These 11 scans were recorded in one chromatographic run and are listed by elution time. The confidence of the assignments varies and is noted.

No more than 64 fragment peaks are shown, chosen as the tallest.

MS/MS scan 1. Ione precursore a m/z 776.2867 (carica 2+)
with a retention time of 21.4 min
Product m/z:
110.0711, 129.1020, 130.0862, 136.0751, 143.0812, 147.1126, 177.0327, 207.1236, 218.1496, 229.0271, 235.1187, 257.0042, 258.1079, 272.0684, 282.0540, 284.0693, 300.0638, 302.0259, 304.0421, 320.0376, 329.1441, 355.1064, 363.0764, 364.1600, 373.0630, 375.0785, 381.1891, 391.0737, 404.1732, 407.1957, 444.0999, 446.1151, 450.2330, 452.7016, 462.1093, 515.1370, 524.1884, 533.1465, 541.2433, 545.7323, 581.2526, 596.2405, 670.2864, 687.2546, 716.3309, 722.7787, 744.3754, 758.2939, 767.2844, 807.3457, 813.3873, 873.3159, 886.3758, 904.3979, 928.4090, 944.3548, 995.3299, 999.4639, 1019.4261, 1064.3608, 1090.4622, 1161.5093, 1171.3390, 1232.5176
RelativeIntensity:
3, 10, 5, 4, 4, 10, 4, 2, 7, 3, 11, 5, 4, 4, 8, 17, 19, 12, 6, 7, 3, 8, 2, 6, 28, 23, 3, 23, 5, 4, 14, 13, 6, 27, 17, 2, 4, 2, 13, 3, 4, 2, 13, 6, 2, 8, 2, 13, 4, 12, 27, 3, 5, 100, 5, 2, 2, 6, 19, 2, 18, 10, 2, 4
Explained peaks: nothing assigned
Proposed peptide: no peptide assigned

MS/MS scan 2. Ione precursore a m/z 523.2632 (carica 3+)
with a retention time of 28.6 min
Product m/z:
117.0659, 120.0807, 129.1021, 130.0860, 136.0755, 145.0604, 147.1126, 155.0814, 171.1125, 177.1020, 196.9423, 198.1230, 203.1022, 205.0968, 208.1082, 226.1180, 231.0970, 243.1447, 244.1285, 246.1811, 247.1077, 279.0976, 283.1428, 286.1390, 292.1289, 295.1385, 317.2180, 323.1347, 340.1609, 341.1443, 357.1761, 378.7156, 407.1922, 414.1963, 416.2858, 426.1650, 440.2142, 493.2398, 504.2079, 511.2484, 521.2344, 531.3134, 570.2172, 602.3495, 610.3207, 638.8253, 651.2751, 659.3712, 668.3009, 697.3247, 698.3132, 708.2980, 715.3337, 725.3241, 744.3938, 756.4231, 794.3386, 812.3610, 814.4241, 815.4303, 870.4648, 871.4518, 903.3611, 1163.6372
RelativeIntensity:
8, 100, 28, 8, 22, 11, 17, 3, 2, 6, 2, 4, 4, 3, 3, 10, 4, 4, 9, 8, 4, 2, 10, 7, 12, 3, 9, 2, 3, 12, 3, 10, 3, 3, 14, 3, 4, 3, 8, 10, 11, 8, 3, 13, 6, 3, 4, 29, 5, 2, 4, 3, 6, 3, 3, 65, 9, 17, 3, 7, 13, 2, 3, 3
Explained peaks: nothing assigned
Proposed peptide: unassigned

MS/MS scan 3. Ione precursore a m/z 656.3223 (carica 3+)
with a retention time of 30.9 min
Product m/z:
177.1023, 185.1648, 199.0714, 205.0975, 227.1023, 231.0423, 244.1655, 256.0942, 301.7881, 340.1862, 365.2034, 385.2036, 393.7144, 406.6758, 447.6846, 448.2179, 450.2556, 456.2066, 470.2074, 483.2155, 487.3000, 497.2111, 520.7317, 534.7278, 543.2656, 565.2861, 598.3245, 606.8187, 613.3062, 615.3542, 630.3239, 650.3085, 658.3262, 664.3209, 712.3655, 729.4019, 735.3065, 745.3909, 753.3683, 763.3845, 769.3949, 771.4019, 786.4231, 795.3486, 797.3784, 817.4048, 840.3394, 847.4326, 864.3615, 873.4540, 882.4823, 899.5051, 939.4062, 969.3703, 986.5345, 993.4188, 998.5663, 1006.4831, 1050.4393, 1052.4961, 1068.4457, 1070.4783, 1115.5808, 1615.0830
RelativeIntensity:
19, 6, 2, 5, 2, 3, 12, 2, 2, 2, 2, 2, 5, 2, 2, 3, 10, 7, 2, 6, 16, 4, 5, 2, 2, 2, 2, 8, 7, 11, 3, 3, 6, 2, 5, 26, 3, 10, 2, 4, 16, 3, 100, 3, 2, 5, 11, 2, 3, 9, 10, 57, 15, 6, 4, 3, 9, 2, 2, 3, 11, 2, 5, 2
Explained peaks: nothing assigned
Proposed peptide: no confident match
Seems to contain ions of: VPELQGSNLQAR [z=2] - y4 at 487.3000 | y7 at 745.3909 | y8 at 873.4540 | y9 at 986.5345 | y10 at 1115.5808

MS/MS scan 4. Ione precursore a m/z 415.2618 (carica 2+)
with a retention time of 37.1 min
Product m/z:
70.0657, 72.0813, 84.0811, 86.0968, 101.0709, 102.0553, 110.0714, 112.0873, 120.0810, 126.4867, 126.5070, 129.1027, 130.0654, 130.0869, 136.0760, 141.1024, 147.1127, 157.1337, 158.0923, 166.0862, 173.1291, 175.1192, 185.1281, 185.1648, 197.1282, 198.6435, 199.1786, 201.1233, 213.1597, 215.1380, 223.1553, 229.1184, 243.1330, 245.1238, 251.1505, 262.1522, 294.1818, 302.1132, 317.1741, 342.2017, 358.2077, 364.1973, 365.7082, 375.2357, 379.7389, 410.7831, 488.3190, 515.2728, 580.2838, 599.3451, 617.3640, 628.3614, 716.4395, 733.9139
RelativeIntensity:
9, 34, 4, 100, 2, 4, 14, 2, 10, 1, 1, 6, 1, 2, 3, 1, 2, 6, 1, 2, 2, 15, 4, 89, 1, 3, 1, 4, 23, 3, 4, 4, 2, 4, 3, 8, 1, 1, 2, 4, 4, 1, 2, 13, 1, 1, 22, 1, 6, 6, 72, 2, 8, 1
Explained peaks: y1 at 175.1192 | y3 at 375.2357 | y4 at 488.3190 | y5 at 617.3640 | y6 at 716.4395 | b2 at 213.1597 | b3 at 342.2017 | y1-NH3 at 158.0923 | y3-NH3 at 358.2077 | y5-H2O at 599.3451 | a2 at 185.1648 | internal TV-CO at 173.1291 | internal LT-H2O at 197.1282 | internal TV at 201.1233 | internal LT at 215.1380 | internal VE at 229.1184 | internal EL at 243.1330 | immonium V at 72.0813 | immonium L/I at 86.0968 | immonium E at 102.0553 | immonium R-NH3 at 112.0873
Proposed peptide: LVELTVR - 85%

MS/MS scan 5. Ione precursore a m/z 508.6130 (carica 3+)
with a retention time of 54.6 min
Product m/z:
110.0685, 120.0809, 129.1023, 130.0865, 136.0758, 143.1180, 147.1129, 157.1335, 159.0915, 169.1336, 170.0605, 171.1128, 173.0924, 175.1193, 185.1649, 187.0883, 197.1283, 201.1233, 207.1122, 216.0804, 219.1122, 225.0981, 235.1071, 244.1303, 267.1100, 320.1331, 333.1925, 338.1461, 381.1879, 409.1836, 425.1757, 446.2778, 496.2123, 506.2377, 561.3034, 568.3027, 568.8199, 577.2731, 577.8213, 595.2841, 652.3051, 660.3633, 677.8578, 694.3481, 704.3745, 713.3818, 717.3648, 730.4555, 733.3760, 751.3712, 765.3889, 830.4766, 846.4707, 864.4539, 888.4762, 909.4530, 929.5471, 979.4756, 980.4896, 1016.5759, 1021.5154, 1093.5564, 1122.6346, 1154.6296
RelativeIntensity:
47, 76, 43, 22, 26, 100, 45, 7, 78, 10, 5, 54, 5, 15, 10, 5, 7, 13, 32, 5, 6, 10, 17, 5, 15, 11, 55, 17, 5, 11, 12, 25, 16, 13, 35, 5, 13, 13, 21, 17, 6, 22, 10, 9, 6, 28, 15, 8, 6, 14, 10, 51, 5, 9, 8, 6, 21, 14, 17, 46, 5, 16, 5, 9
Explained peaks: nothing assigned
Proposed peptide: none found

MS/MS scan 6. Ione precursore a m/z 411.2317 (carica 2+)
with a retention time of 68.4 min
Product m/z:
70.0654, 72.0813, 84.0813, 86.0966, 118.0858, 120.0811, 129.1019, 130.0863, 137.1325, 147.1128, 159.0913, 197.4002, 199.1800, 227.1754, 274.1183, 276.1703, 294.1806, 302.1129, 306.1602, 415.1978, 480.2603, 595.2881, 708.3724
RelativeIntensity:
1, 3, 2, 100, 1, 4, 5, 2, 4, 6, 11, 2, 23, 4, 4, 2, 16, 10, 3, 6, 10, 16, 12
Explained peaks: nothing assigned
Proposed peptide: no reliable match

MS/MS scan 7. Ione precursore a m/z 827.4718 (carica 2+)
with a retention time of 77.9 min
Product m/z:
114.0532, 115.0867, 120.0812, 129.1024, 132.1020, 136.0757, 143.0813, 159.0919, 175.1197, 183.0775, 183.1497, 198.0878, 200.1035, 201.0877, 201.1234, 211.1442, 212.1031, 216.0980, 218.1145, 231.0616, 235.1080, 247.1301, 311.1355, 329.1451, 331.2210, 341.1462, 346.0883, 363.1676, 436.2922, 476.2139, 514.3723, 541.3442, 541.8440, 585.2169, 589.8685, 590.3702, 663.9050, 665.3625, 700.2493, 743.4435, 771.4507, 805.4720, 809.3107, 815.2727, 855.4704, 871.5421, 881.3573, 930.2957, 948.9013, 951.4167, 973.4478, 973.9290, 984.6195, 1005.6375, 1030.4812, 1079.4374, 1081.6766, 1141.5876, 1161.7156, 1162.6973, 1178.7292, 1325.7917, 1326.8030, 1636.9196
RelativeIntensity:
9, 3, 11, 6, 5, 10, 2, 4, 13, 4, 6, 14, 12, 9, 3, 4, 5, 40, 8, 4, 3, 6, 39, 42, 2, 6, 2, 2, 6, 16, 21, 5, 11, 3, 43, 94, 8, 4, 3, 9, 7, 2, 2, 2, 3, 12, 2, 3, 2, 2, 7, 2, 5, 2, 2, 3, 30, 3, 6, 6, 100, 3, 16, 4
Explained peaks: nothing assigned
Proposed peptide: none found

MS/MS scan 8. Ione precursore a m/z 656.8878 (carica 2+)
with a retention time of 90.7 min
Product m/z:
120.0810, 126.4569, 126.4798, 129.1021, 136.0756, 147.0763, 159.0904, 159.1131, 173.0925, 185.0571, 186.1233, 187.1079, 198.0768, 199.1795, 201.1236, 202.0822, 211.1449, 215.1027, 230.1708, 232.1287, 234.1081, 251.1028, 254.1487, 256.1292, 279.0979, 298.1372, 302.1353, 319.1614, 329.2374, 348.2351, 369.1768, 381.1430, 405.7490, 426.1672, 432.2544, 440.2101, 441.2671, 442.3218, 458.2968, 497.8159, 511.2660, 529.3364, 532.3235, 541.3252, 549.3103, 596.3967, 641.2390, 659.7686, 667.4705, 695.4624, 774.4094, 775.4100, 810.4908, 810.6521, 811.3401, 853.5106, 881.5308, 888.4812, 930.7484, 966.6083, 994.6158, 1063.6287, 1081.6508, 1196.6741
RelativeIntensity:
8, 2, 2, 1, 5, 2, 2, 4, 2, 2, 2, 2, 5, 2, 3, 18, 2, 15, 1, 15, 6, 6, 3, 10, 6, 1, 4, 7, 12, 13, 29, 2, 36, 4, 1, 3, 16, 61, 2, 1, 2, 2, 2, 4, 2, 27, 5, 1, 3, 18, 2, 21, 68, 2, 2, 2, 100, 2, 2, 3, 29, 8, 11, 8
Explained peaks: nothing assigned
Proposed peptide: no peptide assigned

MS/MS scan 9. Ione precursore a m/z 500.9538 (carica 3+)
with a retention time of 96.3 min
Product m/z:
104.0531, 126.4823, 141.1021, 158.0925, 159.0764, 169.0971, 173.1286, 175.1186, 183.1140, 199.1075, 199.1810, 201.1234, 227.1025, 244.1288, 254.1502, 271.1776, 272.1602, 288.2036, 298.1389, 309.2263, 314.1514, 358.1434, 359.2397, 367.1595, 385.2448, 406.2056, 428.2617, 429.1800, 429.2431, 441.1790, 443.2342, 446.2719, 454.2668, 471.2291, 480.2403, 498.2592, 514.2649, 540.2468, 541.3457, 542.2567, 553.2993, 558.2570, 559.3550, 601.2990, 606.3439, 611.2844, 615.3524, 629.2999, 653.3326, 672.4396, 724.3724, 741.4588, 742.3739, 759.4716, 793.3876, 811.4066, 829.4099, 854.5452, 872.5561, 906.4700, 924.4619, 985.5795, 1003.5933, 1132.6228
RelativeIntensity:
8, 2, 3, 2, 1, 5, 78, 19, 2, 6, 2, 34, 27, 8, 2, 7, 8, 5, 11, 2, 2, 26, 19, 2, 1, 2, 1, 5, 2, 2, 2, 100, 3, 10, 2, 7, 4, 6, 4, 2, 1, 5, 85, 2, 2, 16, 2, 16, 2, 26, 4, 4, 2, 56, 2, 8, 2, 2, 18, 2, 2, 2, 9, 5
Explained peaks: nothing assigned
Proposed peptide: unidentified

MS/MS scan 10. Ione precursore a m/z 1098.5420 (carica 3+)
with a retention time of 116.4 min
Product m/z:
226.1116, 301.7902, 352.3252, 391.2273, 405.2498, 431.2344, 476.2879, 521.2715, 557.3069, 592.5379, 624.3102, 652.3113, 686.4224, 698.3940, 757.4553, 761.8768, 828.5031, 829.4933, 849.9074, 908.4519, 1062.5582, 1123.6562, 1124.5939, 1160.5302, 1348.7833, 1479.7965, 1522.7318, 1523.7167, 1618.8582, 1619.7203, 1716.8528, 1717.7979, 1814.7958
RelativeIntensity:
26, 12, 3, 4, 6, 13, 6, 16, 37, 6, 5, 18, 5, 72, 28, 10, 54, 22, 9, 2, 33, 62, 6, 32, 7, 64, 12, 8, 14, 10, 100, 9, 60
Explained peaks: nothing assigned
Proposed peptide: unidentified

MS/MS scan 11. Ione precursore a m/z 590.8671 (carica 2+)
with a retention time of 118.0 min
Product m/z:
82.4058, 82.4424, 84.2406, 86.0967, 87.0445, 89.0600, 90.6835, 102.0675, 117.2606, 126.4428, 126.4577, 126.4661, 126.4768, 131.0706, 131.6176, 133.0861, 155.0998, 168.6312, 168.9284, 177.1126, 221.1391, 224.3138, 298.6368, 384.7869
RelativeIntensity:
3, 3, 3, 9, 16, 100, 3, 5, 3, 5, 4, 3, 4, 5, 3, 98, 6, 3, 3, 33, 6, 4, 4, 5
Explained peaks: nothing assigned
Proposed peptide: no peptide assigned

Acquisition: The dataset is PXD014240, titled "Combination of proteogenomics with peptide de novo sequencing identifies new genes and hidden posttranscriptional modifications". The sample originates from Sordaria macrospora. The sample: strain: R19027 (wild type); genotype: wild type; genome: PRJNA391581; material: mycelium; time: 7 days; medium: BMM liquid medium; method: trypsin digestion, pH 8. The peptides result from digestion with trypsin.